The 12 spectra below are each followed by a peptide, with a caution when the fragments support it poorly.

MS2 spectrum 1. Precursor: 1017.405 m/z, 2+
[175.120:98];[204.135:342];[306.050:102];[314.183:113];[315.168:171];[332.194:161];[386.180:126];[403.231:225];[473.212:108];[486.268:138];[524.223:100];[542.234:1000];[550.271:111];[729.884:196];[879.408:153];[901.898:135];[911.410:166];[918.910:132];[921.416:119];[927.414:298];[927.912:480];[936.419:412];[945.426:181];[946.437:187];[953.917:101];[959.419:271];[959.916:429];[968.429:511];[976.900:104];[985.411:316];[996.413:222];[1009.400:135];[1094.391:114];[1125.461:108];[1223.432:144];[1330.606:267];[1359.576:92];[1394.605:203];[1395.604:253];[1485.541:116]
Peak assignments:
204.135  y2
332.194  y3
403.231  y4
550.271  y5
1394.605  y14
386.180  b4
473.212  b5
1094.391  b11
1223.432  b12
314.183  y3-H2O
315.168  y3-NH3
486.268  y5-CH4SO
1330.606  y14-CH4SO
542.234  b6-H3PO4
996.413  b11-H3PO4
1125.461  b12-H3PO4
985.411  parent-CH4SO^2+
1395.604  y14 13C
Best candidate: DGGRSS(ph)PGGQDEGGFM(ox)AQGK, 95%
Bonds covered: 9 of 19
Stretches of unproven order: D1-R4, P7-D11, G13-F15, G19-K20

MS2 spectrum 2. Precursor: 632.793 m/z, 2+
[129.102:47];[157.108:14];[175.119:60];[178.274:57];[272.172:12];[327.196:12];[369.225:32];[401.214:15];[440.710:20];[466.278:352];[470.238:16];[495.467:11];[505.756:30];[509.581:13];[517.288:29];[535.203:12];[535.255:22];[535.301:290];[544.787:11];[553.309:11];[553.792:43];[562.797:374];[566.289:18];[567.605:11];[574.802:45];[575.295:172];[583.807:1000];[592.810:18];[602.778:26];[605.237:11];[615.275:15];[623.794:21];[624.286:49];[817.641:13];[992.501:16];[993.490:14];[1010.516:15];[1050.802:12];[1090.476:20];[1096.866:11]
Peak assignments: none made
Best candidate: no reliable match

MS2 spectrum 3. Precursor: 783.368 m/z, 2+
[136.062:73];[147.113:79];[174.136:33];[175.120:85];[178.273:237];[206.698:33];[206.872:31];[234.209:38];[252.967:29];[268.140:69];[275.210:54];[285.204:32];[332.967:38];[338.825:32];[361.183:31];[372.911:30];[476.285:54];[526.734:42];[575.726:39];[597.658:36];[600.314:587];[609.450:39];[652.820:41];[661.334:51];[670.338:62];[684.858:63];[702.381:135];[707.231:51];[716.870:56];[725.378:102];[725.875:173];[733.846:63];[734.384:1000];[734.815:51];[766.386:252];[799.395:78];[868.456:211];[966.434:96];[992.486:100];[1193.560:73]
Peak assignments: none made
Best candidate: no reliable match

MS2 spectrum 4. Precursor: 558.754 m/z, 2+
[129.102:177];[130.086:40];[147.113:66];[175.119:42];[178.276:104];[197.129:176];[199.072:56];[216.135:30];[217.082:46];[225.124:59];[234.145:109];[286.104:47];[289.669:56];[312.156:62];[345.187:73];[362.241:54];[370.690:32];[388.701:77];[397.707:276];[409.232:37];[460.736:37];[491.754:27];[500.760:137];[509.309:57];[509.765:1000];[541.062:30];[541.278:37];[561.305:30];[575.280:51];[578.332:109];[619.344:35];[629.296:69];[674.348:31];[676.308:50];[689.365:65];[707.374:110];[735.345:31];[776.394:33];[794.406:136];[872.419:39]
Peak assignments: none made
Best candidate: no reliable match

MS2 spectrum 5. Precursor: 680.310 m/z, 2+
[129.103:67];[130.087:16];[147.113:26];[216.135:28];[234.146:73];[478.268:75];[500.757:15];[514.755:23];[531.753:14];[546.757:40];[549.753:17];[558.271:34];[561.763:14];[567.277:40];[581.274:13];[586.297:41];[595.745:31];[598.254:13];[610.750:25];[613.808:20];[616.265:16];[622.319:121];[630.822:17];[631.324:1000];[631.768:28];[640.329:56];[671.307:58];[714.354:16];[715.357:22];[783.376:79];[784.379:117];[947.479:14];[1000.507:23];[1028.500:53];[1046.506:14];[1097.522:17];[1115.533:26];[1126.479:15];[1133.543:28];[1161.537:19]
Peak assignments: none made
Best candidate: not identified

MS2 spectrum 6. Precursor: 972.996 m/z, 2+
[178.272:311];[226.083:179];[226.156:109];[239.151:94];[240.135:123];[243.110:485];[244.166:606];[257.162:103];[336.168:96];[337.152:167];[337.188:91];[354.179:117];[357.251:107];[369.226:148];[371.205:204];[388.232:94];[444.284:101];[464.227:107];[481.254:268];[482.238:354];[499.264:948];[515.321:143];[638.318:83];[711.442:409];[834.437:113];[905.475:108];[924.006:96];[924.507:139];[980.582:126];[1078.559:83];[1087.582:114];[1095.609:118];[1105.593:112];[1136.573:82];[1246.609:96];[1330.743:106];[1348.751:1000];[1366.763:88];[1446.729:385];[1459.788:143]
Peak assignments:
244.166  y2
357.251  y3
444.284  y4
515.321  y5
711.442  y7
1078.559  y10
1446.729  y14
243.110  b2
371.205  b3
499.264  b4
226.156  y2-H2O
980.582  y10-H3PO4
1095.609  y11-H3PO4
638.318  y12-NH3^2+
1348.751  y14-H3PO4
226.083  b2-NH3
354.179  b3-NH3
481.254  b4-H2O
482.238  b4-NH3
1136.573  b11-H3PO4
924.006  parent-H3PO4^2+
257.162  QK internal
924.507  parent-H3PO4^2+ 13C
Best candidate: NQKQPGVDSLS(ph)PVASLPK, 90%; else NQKQPGVDS(ph)LSPVASLPK, 10%
The fragments leave the site open.
Bonds covered: 9 of 17
Stretches of unproven order: N1-Q2, P5-D8, S9-S11, P12-V13, P17-K18

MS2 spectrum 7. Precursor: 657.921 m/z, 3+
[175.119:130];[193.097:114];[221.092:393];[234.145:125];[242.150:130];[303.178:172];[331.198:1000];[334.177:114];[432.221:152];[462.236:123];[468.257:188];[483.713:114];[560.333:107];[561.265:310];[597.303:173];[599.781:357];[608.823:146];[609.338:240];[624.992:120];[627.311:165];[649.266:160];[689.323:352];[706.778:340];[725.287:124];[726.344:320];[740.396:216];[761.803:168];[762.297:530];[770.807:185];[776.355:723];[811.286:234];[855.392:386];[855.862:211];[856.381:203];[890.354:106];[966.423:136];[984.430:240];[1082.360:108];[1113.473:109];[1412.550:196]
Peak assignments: none made
Best candidate: unidentified

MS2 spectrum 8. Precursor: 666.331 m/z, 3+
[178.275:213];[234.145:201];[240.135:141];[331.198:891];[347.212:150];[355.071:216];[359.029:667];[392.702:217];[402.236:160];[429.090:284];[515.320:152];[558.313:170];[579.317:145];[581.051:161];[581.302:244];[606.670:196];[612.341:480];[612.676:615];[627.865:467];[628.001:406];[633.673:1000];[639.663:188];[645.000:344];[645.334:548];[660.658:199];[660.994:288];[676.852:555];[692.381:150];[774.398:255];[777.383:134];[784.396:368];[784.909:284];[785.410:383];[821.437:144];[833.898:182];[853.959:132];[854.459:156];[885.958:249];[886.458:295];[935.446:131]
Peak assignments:
234.145  y2
331.198  y3
402.236  y4
515.320  y5
777.383  y7
558.313  y10^2+
833.898  b14^2+
612.341  y6-H2O
821.437  y15-H3PO4^2+
885.958  y16-H3PO4^2+
240.135  b2-H2O
784.396  b7-H3PO4
392.702  b7-H3PO4^2+
784.909  b14-H3PO4^2+
633.673  parent-H3PO4^3+
645.000  parent-CH4SO^3+
660.658  parent-NH3^3+
645.334  parent-CH4SO^3+ 13C
660.994  parent-NH3^3+ 13C
785.410  b14-H3PO4^2+ 13C
886.458  y16-H3PO4^2+ 13C
Best candidate: KETERAS(ph)PIKM(ox)DLAPSK, 95%; else KET(ph)ERASPIKM(ox)DLAPSK, 5%
The fragments leave the site open.
Bonds covered: 6 of 16
Stretches of unproven order: K1-S7, P8-K10, M11-D12, S16-K17

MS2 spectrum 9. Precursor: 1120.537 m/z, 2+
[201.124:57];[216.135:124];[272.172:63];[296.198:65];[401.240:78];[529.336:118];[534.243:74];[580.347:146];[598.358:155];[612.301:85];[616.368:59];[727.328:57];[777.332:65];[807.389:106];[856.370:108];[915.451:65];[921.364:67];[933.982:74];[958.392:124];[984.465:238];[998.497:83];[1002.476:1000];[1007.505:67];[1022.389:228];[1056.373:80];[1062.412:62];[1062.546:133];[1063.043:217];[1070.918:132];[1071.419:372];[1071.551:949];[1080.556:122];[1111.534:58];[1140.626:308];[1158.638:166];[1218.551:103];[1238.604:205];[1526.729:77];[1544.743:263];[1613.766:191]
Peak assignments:
534.243  y4
777.332  y6
1002.476  y8
1218.551  y10
1544.743  y13
856.370  y14^2+
201.124  b2
401.240  b4
529.336  b5
1238.604  b11
984.465  y8-H2O
1526.729  y13-H2O
1613.766  y14-H3PO4
807.389  y14-H3PO4^2+
296.198  b3-H2O
598.358  b6-H3PO4
1140.626  b11-H3PO4
933.982  b17-H3PO4^2+
998.497  b18-H3PO4^2+
1071.551  parent-H3PO4^2+
1111.534  parent-H2O^2+
216.135  SK internal
727.328  PKNEEE internal
Best candidate: ISLSKS(ph)PTKTDPKNEEEEK, 90%; else ISLSKSPT(ph)KTDPKNEEEEK, 5%
The fragments leave the site open.
Bonds covered: 8 of 18
Stretches of unproven order: I1-S2, L3-S4, P7-K9, T10-D11, P12-K13, N14-E15, E16-K19

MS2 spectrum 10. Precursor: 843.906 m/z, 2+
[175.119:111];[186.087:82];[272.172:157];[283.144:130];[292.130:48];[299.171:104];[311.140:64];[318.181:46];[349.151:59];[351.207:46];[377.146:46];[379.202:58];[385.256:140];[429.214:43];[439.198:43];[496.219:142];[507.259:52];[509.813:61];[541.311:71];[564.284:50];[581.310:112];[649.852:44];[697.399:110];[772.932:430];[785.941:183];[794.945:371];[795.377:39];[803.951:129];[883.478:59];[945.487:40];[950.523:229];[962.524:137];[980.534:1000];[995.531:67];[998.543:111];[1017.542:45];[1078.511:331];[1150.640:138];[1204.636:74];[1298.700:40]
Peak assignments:
175.119  y1
272.172  y2
385.256  y3
795.377  y7
1078.511  y9
311.140  b2
439.198  b3
496.219  b4
541.311  y5-H3PO4
697.399  y7-H3PO4
883.478  y8-H3PO4
980.534  y9-H3PO4
1150.640  y11-H3PO4
283.144  a2
186.087  QG internal
292.130  YQ internal
299.171  QGL internal
349.151  YQG internal
Best candidate: FYQGLPWGVSS(ph)LPR, 55%; else FYQGLPWGVS(ph)SLPR, 45%
The fragments leave the site open.

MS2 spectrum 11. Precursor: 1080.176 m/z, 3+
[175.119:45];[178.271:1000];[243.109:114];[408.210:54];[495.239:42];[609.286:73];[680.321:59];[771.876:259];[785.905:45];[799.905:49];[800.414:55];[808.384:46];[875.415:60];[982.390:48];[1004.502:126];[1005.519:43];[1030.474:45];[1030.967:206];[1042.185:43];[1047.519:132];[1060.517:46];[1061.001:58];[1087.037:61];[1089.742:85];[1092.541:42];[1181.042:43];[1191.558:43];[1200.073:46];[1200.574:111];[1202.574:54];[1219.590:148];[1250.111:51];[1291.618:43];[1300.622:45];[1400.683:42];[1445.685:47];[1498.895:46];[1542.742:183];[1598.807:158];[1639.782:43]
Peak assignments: none made
Best candidate: no peptide assigned

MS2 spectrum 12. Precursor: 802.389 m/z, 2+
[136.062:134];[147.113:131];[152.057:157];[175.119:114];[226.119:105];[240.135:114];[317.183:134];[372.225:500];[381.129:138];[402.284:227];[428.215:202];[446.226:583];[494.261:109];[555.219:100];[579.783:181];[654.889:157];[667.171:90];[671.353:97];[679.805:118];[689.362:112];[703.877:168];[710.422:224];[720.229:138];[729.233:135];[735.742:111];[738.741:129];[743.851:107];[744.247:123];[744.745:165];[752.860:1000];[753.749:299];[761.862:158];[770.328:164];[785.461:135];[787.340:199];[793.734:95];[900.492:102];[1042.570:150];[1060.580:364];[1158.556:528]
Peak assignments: none made
Best candidate: unknown

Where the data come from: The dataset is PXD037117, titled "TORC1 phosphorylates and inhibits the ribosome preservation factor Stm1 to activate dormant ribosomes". Organisms in this study: Saccharomyces cerevisiae and Homo sapiens. The study asks how TORC1 controls dormant ribosomes held by the preservation factor Stm1 under rapamycin or nitrogen starvation, and whether TORC1 phosphorylates Stm1 on re-feeding; the mammalian ortholog SERBP1 is also studied. The mass spectrometer used for acquisition was Orbitrap Fusion Lumos.